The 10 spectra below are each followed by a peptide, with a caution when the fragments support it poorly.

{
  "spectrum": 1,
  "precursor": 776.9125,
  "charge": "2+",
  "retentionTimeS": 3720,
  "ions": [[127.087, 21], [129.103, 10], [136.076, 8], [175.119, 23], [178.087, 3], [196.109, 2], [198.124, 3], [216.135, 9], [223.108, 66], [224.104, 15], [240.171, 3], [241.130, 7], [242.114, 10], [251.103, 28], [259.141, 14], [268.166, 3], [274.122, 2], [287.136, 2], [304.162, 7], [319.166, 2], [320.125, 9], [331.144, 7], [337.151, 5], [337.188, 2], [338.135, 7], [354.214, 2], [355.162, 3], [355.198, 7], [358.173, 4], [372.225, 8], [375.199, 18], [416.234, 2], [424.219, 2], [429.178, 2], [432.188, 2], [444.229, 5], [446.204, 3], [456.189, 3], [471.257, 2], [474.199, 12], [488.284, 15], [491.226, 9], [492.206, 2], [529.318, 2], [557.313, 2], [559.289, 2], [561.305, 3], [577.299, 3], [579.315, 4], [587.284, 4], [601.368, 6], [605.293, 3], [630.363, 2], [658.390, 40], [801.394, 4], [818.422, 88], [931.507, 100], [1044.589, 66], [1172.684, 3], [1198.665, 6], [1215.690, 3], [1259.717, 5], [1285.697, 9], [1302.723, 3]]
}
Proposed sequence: SYSK(+43.01)LLC(+57.02)GLLAER
Match probability: 98%
Peak labels: y1 175.119, y2 304.162, y3 375.199, y4 488.284, y5 601.368, y6 658.390, y7 818.422, y8 931.507, y9 1044.589, y10 1215.690, y11 1302.723, b2 251.103, b3 338.135, y2-NH3 287.136, y3-NH3 358.173, y4-NH3 471.257, y7-NH3 801.394, y10-NH3 1198.665, y11-NH3 1285.697, b3-H2O 320.125, b4-H2O 491.226, b4-NH3 492.206, b5-NH3 605.293, a2 223.108, internal SK(+43.01)-H2O 241.130, internal SK(+43.01) 259.141, internal LC(+57.02) 274.122, internal LC(+57.02)G 331.144, internal SK(+43.01)L-H2O 354.214, internal SK(+43.01)L 372.225, internal LLC(+57.02)G 444.229, Y immonium 136.076

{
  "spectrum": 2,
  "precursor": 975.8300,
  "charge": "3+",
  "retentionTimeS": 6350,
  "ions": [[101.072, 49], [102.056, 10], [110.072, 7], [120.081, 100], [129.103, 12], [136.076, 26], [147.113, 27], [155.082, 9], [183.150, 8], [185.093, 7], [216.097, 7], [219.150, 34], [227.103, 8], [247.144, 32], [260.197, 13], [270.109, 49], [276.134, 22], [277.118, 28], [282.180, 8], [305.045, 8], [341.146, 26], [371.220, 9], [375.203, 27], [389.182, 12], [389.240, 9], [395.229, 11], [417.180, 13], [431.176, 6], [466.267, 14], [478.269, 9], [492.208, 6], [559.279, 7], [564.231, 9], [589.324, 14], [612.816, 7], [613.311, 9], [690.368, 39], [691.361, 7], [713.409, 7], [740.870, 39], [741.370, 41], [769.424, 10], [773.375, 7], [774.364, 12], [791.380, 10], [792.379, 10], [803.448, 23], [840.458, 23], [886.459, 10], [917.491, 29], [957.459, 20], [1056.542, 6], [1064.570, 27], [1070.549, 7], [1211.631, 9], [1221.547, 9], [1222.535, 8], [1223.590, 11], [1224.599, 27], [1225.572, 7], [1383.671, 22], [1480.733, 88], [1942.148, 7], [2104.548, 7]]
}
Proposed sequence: VFQPSPLASQFELPGDFFNLTAEEIK selected as M+1
Match probability: 90%
Peak labels: y1 147.113, y2 260.197, y3 389.240, y5 589.324, y6 690.368, y7 803.448, y8 917.491, y9 1064.570, y10 1211.631, y12 1383.671, y13 1480.733, y13^2 740.870, b2 247.144, b3 375.203, b7 769.424, b8 840.458, y1-H2O 129.103, a2 219.150, internal PG 155.082, internal PS 185.093, internal SQ 216.097, internal PGD 270.109, internal FQ 276.134, internal FE 277.118, internal PLA 282.180, internal PSPL 395.229, internal PGDF 417.180, internal TAEE 431.176, internal PSPLA 466.267, internal SQFE 492.208, Q immonium 101.072, E immonium 102.056, F immonium 120.081, y13^2+i 741.370

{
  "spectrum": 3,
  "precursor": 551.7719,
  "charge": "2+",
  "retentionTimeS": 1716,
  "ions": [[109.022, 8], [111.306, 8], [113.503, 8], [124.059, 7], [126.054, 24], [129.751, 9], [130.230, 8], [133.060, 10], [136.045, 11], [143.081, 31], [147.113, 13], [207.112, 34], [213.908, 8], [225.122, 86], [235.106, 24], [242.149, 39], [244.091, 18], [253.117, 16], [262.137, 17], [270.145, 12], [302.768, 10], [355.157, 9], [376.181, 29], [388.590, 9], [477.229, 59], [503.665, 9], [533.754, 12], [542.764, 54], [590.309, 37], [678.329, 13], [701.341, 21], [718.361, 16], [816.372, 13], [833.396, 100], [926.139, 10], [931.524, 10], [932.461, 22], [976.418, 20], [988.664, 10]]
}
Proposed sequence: (+42.01)-QVDQLTNDK
Match probability: 99%
Peak labels: y1 147.113, y2 262.137, y3 376.181, y4 477.229, y5 590.309, y6 718.361, y7 833.396, y8 932.461, b2 270.145, y6-NH3 701.341, y7-NH3 816.372, b2-NH3 253.117, a1 143.081, a2 242.149, p-H2O^2 542.764, internal DQ 244.091

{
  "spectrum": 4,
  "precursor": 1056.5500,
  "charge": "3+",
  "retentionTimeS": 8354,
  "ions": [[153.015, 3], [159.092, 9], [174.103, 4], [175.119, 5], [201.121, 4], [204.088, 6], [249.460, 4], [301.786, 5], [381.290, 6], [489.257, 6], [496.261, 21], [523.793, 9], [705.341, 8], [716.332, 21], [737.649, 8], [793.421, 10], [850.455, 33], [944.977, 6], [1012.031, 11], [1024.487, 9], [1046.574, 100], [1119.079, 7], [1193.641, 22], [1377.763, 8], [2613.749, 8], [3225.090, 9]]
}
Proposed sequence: LSWTLDSQLTPSGQFQALFPVGPVTPSHR selected as M+1
Match probability: 85%
Peak labels: y1 175.119, y4 496.261, y7 793.421, y8 850.455, y10 1046.574, y10^2 523.793, y11 1193.641, y13 1377.763, b2 201.121, W immonium 159.092

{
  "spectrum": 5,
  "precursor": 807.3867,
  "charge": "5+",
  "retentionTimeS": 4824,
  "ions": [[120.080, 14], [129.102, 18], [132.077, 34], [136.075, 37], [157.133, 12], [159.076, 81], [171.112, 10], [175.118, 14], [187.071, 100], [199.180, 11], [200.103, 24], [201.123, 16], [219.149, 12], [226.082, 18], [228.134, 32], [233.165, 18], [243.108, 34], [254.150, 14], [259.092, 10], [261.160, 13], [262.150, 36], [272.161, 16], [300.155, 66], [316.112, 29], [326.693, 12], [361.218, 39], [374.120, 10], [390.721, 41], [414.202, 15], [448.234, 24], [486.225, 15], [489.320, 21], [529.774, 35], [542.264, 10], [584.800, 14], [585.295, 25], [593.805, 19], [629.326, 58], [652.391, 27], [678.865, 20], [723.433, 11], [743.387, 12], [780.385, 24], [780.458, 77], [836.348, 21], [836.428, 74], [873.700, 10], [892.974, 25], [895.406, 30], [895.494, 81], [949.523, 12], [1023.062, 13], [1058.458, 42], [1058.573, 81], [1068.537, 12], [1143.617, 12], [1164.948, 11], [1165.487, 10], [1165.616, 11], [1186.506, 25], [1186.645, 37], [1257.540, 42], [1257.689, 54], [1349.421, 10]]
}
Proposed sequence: DAINQGM(+15.99)DEELERDEKVFLLGEEVAQYDGAYKVSR
Match probability: 90%
Peak labels: y1 175.118, y2 262.150, y3 361.218, y4 489.320, y5^2 326.693, y7^2 390.721, y8^2 448.234, y9^2 529.774, y10^2 593.805, y11^2 629.326, b2 187.071, b3 300.155, b4 414.202, b5 542.264, y10-H2O^2 584.800, a2 159.076, a3 272.161, internal GEE 316.112, internal DEE 374.120, F immonium 120.080, Y immonium 136.075

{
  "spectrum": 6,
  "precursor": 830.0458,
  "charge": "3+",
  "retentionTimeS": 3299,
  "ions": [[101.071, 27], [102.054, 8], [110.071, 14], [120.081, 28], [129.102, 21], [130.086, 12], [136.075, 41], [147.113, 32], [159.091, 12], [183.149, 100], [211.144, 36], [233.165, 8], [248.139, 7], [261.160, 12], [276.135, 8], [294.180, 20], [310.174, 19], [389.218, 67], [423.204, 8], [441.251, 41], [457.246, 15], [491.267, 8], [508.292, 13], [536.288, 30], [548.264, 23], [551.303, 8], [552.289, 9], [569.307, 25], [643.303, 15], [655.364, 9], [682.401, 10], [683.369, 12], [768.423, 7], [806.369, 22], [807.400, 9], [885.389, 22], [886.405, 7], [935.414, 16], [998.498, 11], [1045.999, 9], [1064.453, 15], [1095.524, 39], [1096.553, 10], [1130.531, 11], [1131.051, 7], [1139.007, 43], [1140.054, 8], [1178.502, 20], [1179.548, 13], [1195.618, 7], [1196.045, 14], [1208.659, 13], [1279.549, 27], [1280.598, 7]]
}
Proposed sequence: PIWTRNPDDITNEEYGEFYK selected as M+1
Match probability: 90%
Peak labels: y1 147.113, y2 310.174, y3 457.246, y5 643.303, y6 806.369, y7 935.414, y8 1064.453, y9 1178.502, y10 1279.549, y18^2 1139.007, b2 211.144, b6 768.423, b9 1095.524, b9^2 548.264, y1-H2O 129.102, y1-NH3 130.086, a2 183.149, E immonium 102.054, F immonium 120.081, Y immonium 136.075, W immonium 159.091

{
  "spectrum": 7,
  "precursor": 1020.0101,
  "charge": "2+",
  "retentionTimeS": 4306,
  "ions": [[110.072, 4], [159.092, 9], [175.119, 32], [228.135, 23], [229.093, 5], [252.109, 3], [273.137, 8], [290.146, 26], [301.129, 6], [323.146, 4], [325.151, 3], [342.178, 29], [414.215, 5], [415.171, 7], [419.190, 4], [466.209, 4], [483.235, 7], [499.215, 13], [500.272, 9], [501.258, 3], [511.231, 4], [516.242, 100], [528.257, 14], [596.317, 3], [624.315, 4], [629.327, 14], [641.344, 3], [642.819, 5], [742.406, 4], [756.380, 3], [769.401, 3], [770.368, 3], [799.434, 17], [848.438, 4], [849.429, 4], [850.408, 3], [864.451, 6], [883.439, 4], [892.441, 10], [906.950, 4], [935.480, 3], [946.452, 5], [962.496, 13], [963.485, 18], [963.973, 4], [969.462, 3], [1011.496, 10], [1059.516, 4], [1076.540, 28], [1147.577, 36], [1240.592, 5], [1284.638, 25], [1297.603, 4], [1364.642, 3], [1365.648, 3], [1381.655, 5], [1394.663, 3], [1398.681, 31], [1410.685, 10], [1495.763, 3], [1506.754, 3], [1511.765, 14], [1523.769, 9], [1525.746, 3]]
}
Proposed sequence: INNWLNHANYGLIPEDR
Match probability: 99%
Peak labels: y1 175.119, y2 290.146, y3 419.190, y4 516.242, y5 629.327, y6 742.406, y7 799.434, y8 962.496, y9 1076.540, y10 1147.577, y11 1284.638, y11^2 642.819, y12 1398.681, y13 1511.765, y13^2 756.380, y14^2 849.429, b2 228.135, b3 342.178, b4 528.257, b5 641.344, b7 892.441, b8 963.485, b10 1240.592, b11 1297.603, b12 1410.685, b13 1523.769, y4-NH3 499.215, y12-NH3 1381.655, b3-NH3 325.151, b4-NH3 511.231, b5-NH3 624.315, b8-NH3 946.452, b9-H2O 1059.516, b13-NH3 1506.754, a7 864.451, a8 935.480, p-NH3^2 1011.496, internal NN 229.093, internal NH 252.109, internal NW-CO 273.137, internal NW 301.129, internal NHA 323.146, internal NWL 414.215, internal NNW 415.171, H immonium 110.072, W immonium 159.092

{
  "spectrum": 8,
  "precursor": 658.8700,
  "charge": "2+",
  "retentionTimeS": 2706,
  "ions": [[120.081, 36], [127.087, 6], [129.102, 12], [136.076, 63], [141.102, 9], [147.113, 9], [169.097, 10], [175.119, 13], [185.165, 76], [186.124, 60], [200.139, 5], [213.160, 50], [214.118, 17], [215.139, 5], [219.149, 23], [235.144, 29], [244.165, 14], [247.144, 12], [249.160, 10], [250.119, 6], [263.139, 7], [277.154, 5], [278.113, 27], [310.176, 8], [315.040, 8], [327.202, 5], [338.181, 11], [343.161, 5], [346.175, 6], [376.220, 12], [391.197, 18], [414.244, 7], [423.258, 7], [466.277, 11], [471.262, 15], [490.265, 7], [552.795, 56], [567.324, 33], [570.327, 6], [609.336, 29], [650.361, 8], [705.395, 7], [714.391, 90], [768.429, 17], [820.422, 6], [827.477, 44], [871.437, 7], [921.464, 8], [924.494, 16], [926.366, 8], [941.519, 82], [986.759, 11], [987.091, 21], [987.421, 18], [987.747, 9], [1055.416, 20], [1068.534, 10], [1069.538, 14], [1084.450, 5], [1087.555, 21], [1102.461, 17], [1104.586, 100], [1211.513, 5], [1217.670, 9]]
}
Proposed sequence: VLYNLFTKYR
Match probability: 99%
Peak labels: y1 175.119, y2 338.181, y3 466.277, y4 567.324, y5 714.391, y6 827.477, y6^2 414.244, y7 941.519, y7^2 471.262, y8 1104.586, y8^2 552.795, y9 1217.670, y9^2 609.336, b2 213.160, b3 376.220, b4 490.265, y7-NH3 924.494, y8-NH3 1087.555, a2 185.165, p-NH3^2 650.361, internal LY-CO 249.160, internal YN-CO 250.119, internal LY 277.154, internal YN 278.113, internal LYN 391.197, F immonium 120.081, Y immonium 136.076

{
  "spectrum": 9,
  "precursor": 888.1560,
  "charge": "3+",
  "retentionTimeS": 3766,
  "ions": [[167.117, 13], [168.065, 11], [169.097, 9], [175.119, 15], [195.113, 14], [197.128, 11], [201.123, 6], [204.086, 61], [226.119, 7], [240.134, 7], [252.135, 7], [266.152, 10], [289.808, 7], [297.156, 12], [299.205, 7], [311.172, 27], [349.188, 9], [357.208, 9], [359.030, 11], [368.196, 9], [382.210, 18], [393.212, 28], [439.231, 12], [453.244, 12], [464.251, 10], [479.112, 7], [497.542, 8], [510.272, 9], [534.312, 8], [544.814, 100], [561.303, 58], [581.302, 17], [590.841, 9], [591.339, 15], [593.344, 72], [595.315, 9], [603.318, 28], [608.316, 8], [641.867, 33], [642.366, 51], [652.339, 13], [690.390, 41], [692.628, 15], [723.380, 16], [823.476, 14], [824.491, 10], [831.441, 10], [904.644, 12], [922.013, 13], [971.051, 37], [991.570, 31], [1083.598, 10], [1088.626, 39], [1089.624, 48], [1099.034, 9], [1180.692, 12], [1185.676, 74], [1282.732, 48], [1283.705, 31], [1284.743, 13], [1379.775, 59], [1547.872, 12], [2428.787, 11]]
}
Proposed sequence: GAPAAAAAAAPPPTPAPPPPPAPVAAAAPAR
Match probability: 99%
Peak labels: y1 175.119, y9 823.476, y11 991.570, y12 1088.626, y12^2 544.814, y13 1185.676, y13^2 593.344, y14 1282.732, y14^2 641.867, y15 1379.775, y15^2 690.390, y17 1547.872, y20^2 922.013, b3 226.119, b4 297.156, b5 368.196, b6 439.231, b7 510.272, b8 581.302, b9 652.339, b10 723.380, internal PP-CO 167.117, internal AP 169.097, internal PP 195.113, internal PV 197.128, internal APA 240.134, internal APP 266.152, internal APAA 311.172, internal PAAAA 382.210, internal PPPT 393.212, internal PAAAAA 453.244, internal PPTPA 464.251, internal PPPTPA 561.303, y14^2+i 642.366, y12+i 1089.624

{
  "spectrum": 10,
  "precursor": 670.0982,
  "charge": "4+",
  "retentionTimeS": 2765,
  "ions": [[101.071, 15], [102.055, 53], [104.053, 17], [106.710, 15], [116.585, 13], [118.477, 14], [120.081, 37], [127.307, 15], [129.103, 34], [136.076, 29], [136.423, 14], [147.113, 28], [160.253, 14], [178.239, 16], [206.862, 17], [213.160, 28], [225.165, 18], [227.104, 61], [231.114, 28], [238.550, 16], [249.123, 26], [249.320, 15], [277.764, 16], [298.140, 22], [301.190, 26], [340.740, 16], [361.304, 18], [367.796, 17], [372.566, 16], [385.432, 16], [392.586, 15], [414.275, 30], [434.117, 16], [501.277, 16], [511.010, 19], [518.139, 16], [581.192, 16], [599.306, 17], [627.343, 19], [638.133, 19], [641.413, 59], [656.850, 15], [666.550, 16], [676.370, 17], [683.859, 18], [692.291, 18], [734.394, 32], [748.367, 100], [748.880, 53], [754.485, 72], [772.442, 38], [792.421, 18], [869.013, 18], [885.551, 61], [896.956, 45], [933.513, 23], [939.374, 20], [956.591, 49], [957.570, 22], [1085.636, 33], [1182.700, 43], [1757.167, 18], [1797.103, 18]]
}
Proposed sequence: SGRARVHVSEEGTEPEAMLQVLGPK
Match probability: 60%
Peak labels: y1 147.113, y3 301.190, y4 414.275, y7 754.485, b14^2 748.367, y1-H2O 129.103, b9-NH3 933.513, Q immonium 101.071, E immonium 102.055, M immonium 104.053

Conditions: Species of origin: Homo sapiens. The digestion used trypsin. The technique used to fragment the peptides was HCD.